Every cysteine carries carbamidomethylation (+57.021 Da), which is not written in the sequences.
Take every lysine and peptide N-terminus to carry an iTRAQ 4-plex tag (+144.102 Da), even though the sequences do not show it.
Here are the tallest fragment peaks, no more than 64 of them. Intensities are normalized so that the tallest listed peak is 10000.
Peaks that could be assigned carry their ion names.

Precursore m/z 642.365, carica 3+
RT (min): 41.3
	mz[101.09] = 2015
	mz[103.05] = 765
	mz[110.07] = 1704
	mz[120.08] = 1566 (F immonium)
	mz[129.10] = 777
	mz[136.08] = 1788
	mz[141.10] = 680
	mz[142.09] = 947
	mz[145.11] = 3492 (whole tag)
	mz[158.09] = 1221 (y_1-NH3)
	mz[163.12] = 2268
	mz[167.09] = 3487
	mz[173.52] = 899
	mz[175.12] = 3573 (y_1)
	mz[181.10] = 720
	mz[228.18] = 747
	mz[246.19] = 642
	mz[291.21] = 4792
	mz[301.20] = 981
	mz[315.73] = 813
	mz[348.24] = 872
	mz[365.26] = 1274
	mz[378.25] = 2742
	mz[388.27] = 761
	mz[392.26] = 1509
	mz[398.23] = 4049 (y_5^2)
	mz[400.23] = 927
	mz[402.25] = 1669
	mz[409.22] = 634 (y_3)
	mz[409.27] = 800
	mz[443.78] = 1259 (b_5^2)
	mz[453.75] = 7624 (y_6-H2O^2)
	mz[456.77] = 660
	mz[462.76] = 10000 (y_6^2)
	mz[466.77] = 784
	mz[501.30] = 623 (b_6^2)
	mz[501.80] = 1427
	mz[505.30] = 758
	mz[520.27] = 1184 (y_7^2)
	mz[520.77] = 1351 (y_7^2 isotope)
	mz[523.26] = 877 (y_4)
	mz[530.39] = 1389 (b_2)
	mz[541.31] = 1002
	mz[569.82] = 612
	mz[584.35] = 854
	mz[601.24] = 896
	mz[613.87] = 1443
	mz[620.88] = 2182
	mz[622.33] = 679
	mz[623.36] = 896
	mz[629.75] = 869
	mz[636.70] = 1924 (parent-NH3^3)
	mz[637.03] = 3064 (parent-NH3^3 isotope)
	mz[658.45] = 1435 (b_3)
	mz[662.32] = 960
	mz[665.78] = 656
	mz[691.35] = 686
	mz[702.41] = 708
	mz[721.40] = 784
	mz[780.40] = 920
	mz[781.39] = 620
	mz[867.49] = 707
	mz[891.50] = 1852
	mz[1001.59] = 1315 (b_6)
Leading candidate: LKQVEDEKNSFR
Assignment confidence: firm, 99%
Modifications: only the fixed ones
Cleavages seen: 8 of 11
Source protein: Myosin-9 (MYH9, P35579)
Position in protein: 1331-1342
Organism: Homo sapiens

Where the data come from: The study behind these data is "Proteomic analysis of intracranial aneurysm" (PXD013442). The sample is from Homo sapiens. Conditions of this sample: material: brain vessel tissue; groups in itraq mix: control and three intracranial aneurysm subgroups (pooled). For digestion, trypsin was used. Instrument: LTQ Orbitrap (fragmentation by HCD).